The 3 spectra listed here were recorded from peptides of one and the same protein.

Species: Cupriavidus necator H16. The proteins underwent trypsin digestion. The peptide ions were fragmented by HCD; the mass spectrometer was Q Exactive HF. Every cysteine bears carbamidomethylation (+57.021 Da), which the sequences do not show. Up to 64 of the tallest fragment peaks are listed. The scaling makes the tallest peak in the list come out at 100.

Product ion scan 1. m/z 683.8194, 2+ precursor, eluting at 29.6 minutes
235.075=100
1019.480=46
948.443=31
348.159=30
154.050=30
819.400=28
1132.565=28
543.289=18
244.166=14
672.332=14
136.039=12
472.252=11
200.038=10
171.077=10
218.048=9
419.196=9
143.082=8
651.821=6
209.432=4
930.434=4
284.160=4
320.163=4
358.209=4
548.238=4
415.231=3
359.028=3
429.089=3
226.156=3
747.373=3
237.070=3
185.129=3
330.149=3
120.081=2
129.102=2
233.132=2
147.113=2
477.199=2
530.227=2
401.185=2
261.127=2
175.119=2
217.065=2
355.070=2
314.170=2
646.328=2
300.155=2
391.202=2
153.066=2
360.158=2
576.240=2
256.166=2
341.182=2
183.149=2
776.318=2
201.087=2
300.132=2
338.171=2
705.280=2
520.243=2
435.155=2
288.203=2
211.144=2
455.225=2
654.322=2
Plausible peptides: {"SM[Oxidation]IAEFEAGGNPK": "almost certain, 99%"}
Ion assignments:
| m/z | ion |
|---|---|
| 147.113 | y1 |
| 244.166 | y2 |
| 358.209 | y3 |
| 415.231 | y4 |
| 472.252 | y5 |
| 543.289 | y6 |
| 672.332 | y7 |
| 819.400 | y8 |
| 948.443 | y9 |
| 1019.480 | y10 |
| 1132.565 | y11 |
| 235.075 | b2 |
| 348.159 | b3 |
| 419.196 | b4 |
| 548.238 | b5 |
| 129.102 | y1-H2O |
| 226.156 | y2-H2O |
| 341.182 | y3-NH3 |
| 455.225 | y5-NH3 |
| 654.322 | y7-H2O |
| 930.434 | y9-H2O |
| 171.077 | b2-CH4SO |
| 217.065 | b2-H2O |
| 284.160 | b3-CH4SO |
| 330.149 | b3-H2O |
| 401.185 | b4-H2O |
| 530.227 | b5-H2O |
| 320.163 | a3 |
| 391.202 | a4 |
| 520.243 | a5 |
| 651.821 | prec-CH4SO++ |
| 185.129 | int IA |
| 201.087 | int AE |
| 233.132 | int M[Oxidation]I-CO |
| 261.127 | int M[Oxidation]I |
| 300.132 | int AGGN |
| 314.170 | int IAE |
| 477.199 | int AEFE |
| 120.081 | imm(F) |

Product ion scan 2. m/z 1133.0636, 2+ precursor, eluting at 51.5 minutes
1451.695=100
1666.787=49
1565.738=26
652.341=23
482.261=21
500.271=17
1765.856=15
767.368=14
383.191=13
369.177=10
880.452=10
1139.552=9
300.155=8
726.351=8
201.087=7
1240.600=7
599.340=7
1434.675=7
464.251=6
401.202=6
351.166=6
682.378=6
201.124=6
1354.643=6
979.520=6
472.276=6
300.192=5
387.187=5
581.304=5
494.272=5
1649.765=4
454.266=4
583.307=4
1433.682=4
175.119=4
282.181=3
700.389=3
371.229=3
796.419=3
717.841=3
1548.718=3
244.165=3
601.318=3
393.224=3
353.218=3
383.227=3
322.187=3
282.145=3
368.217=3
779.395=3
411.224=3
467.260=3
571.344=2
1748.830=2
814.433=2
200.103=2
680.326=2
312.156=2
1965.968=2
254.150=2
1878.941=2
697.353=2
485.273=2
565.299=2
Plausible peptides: {"EAVSLVTNPNTCVIDASTAFR": "almost certain, 99%"}
Ion assignments:
| m/z | ion |
|---|---|
| 175.119 | y1 |
| 322.187 | y2 |
| 393.224 | y3 |
| 494.272 | y4 |
| 581.304 | y5 |
| 652.341 | y6 |
| 767.368 | y7 |
| 880.452 | y8 |
| 979.520 | y9 |
| 1139.552 | y10 |
| 1240.600 | y11 |
| 1354.643 | y12 |
| 1451.695 | y13 |
| 726.351 | y13++ |
| 1565.738 | y14 |
| 1666.787 | y15 |
| 1765.856 | y16 |
| 1878.941 | y17 |
| 1965.968 | y18 |
| 201.087 | b2 |
| 300.155 | b3 |
| 387.187 | b4 |
| 500.271 | b5 |
| 599.340 | b6 |
| 700.389 | b7 |
| 814.433 | b8 |
| 1433.682 | y13-H2O |
| 1434.675 | y13-NH3 |
| 717.841 | y13-NH3++ |
| 1548.718 | y14-NH3 |
| 1649.765 | y15-NH3 |
| 1748.830 | y16-NH3 |
| 282.145 | b3-H2O |
| 369.177 | b4-H2O |
| 482.261 | b5-H2O |
| 682.378 | b7-H2O |
| 796.419 | b8-H2O |
| 472.276 | a5 |
| 571.344 | a6 |
| 201.124 | int SL |
| 282.181 | int VSL-H2O |
| 300.192 | int VSL |
| 371.229 | int AVSL |

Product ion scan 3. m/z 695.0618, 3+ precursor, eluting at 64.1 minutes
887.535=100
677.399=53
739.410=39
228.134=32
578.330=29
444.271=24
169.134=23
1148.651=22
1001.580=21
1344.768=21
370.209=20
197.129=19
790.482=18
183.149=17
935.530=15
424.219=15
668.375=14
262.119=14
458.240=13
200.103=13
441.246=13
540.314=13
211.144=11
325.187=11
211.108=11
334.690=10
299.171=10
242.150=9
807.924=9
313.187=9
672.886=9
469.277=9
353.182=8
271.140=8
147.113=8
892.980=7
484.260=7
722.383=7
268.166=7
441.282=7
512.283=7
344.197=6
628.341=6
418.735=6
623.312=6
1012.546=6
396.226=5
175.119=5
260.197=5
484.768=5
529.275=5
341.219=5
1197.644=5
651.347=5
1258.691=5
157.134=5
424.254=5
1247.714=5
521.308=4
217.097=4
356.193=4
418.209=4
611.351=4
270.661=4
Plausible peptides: {"VQAGLAQAPVFNPIVGNFLK": "almost certain, 99%"}
Ion assignments:
| m/z | ion |
|---|---|
| 147.113 | y1 |
| 260.197 | y2 |
| 521.308 | y4 |
| 578.330 | y5 |
| 677.399 | y6 |
| 790.482 | y7 |
| 887.535 | y8 |
| 444.271 | y8++ |
| 1001.580 | y9 |
| 1148.651 | y10 |
| 1247.714 | y11 |
| 1344.768 | y12 |
| 672.886 | y12++ |
| 228.134 | b2 |
| 299.171 | b3 |
| 356.193 | b4 |
| 469.277 | b5 |
| 540.314 | b6 |
| 668.375 | b7 |
| 739.410 | b8 |
| 935.530 | b10 |
| 211.108 | b2-NH3 |
| 651.347 | b7-NH3 |
| 722.383 | b8-NH3 |
| 441.282 | a5 |
| 169.134 | int PV-CO |
| 183.149 | int PI-CO |
| 197.129 | int PV |
| 200.103 | int QA |
| 211.144 | int PI |
| 242.150 | int AGL |
| 262.119 | int FN |
| 268.166 | int APV |
| 271.140 | int AQA |
| 313.187 | int LAQ |
| 325.187 | int NPI |
| 344.197 | int PVF |
| 370.209 | int QAGL |
| 396.226 | int QAPV |
| 418.209 | int VGNF |
| 424.254 | int NPIV |
| 458.240 | int PVFN |

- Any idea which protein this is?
  N-acetyl-gamma-glutamyl-phosphate reductase (argC1, Q0KF49).

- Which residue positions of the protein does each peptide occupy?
  EAVSLVTNPNTCVIDASTAFR (65-85), SMIAEFEAGGNPK (154-166), VQAGLAQAPVFNPIVGNFLK (187-206).

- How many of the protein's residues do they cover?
  54 of 315 amino acid residues (17%).